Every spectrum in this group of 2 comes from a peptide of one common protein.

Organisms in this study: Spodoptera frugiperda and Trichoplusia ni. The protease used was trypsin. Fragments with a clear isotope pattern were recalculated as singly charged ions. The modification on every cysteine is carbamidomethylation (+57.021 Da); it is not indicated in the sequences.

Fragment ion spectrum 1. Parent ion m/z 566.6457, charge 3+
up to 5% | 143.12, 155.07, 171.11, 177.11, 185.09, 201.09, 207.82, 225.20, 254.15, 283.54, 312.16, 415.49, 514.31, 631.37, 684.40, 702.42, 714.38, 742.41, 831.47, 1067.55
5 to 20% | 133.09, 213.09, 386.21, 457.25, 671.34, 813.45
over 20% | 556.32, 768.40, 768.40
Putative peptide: VATVFLAEVPDVAGGPR 0.99
Peak identities: 768.40 -> y8; 556.32 -> y6; 671.34 -> y7; 457.25 -> y5; 386.21 -> y4; 813.45 -> b8-H2O; 213.09 -> PD internal; 185.09 -> PD-CO internal; 312.16 -> VPD internal; 254.15 -> b3-H2O; 143.12 -> a2; 684.40 -> b7-H2O; 201.09 -> AE internal; 171.11 -> b2; 831.47 -> b8; 1067.55 -> y11; 702.42 -> b7; 631.37 -> b6

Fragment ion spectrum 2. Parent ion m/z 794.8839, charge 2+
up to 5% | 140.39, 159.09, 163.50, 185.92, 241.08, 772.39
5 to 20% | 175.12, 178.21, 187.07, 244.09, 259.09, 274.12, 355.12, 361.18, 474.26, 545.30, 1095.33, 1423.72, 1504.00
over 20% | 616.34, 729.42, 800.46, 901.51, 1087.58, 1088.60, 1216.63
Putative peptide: GGEEEWTAIAALGER 0.99
Peak identities: 901.51 -> y9; 800.46 -> y8; 1087.58 -> y10; 616.34 -> y6; 729.42 -> y7; 1216.63 -> y11; 259.09 -> EE internal; 545.30 -> y5; 244.09 -> b3; 361.18 -> y3; 175.12 -> y1; 187.07 -> GE internal; 355.12 -> b4-H2O; 474.26 -> y4; 159.09 -> immonium W; 241.08 -> EE-H2O internal

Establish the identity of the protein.
Hemolin (LOC113504177, A0A7E5WPS0, Trichoplusia ni).

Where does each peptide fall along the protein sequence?
VATVFLAEVPDVAGGPR (129-145), GGEEEWTAIAALGER (1116-1130).

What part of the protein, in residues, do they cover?
Residue count: 32 covered of 1182 total (3%).